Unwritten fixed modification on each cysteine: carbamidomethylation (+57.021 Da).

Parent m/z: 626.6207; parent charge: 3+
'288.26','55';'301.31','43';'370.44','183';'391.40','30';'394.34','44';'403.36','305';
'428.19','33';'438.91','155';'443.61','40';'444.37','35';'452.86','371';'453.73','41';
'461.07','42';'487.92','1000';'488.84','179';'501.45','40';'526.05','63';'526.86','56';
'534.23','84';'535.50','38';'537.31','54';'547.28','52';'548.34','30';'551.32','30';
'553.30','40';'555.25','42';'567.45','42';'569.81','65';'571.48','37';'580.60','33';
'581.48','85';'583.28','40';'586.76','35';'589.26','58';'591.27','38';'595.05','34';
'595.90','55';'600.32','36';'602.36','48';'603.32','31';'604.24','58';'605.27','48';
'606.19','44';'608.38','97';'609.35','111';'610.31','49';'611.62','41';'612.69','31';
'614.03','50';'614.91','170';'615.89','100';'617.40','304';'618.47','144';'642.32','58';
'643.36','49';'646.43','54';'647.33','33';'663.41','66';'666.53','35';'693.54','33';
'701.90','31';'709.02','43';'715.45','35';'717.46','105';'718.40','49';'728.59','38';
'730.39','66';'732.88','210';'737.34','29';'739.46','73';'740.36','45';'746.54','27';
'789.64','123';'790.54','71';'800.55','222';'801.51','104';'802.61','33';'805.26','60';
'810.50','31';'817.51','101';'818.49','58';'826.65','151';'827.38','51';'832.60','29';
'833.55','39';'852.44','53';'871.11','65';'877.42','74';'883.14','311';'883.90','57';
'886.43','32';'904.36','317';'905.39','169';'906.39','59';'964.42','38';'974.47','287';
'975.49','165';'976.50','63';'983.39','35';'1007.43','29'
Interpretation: HYHDHDVPCAVCLVR [very strong]
PTMs: only the fixed ones; Calculated monoisotopic mass: 1876.8461 Da; Precursor mass error: -3.1 ppm; Explained intensity: 37%; Cleavages seen: 8 of 14; Neutral mass: 1876.840 Da
Marked peaks:
  403.36 b6++
  452.86 b7++
  487.92 y8++
  547.28 y4
  553.30 b4
  581.48 b9++
  646.43 y5
  717.46 y6
  718.40 y6 M+1
  789.64 y13++
  805.26 b6
  877.42 y7
  904.36 b7
  905.39 b7 M+1
  974.47 y8
  975.49 y8 M+1

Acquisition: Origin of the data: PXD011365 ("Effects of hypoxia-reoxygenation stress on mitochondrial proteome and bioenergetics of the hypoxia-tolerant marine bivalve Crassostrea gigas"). Sample from Magallana gigas. Peptides were produced with trypsin as the protease. Fragments were measured at unit resolution, so match them within 0.5 m/z.